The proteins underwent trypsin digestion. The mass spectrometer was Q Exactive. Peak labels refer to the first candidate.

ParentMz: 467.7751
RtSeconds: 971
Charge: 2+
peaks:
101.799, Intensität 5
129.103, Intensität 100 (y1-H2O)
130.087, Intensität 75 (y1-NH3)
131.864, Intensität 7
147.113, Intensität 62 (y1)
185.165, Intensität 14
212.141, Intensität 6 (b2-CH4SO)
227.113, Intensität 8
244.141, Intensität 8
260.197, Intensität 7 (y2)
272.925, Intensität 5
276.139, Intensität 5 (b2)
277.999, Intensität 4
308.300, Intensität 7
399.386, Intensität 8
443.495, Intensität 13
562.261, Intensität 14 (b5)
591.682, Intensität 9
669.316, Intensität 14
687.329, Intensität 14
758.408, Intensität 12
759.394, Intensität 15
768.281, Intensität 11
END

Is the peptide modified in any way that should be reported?
Yes, the peptide is modified: oxidation on M2.

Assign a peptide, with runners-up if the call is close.
KM[Oxidation]QSAIIK, probability 99%

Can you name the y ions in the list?
y1 and y2.